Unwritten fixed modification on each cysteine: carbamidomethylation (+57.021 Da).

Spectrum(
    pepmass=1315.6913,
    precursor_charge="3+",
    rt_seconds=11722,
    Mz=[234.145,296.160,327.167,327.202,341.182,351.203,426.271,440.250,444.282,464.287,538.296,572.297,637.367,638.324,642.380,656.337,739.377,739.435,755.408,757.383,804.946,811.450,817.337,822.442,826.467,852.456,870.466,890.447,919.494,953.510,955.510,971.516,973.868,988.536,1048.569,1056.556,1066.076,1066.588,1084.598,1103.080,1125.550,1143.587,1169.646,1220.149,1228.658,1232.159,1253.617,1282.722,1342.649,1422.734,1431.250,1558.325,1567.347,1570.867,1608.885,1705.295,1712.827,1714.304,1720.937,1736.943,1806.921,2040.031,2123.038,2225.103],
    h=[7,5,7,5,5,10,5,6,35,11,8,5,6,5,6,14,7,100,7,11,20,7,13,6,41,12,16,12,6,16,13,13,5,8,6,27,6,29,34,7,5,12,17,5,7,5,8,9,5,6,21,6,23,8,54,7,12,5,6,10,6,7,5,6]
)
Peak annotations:
* 234.145 = y2 +SK
* 444.282 = y4 +PL
* 642.380 = y6 +PT
* 739.435 = y7 +P
* 826.467 = y8 +S
* 955.510 = y9 +E
* 1056.556 = y10 +T
* 1169.646 = y11 +L
* 1282.722 = y12 +L
* 1608.885 = y15 +PTQ
* 804.946 = y15^2
* 1736.943 = y17 +GA
* 919.494 = y18^2 +T
* 1431.250 = y28^2
* 656.337 = b8
* 757.383 = b9 +T
* 870.466 = b10 +L
* 971.516 = b11 +T
* 1084.598 = b12 +L
* 426.271 = y4-H2O
* 1422.734 = y28-NH3^2
* 638.324 = b8-H2O
* 739.377 = b9-H2O
* 852.456 = b10-H2O
* 953.510 = b11-H2O
* 1066.588 = b12-H2O
* 296.160 = int. PPT
* 327.167 = int. PTQ
* 327.202 = int. NLV
* 440.250 = int. PTQL
* 538.296 = int. PVNNL
* 637.367 = int. PVNNLV
Sequence: LTGGGGNVTLTLPVNNLVNASDTGAPTQLLTESPPTPLSK
How sure: high, 90%
Other possibilities: -
Calculated monoisotopic mass: 3944.0742 Da
Precursor mass error: -5.6 ppm
Source protein: Transcription factor Sp2 (SP2, Q02086)
Protein's organism: Homo sapiens
Neutral mass: 3944.052 Da
Stretches of unproven order: L1-V8, P13-D22, G24-A25, P26-Q28, P35-T36, P37-L38, S39-K40

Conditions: Species of origin: Homo sapiens. Sample conditions: material: cells; strain: 143B.TK- and its rho0 derivative (mixed); method: SILAC labelling, Q Exactive; silac mix: rho0 cells versus parental 143B.TK- cells. The digestion used trypsin. Fragmentation type: HCD.